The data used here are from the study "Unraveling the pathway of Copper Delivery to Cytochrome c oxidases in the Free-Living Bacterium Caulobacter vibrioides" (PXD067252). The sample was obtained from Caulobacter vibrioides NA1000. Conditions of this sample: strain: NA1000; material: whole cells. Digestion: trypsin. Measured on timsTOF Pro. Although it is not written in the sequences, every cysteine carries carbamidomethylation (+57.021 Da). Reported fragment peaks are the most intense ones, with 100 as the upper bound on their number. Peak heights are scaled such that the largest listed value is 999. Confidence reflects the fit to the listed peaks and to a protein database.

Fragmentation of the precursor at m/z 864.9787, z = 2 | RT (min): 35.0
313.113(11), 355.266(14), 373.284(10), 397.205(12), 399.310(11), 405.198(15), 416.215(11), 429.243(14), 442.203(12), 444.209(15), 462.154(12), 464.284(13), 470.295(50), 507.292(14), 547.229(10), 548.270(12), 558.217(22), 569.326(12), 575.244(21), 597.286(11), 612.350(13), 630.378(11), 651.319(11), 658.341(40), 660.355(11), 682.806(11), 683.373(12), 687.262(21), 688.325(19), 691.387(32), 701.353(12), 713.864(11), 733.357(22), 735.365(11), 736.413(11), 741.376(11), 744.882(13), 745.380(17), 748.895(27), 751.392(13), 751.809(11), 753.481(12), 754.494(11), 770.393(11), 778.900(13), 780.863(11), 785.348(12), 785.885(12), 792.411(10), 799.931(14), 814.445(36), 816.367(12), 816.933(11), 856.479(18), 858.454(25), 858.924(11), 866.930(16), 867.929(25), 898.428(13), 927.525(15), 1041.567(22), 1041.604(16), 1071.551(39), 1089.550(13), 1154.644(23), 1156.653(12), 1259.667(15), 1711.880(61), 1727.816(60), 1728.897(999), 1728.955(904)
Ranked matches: not identified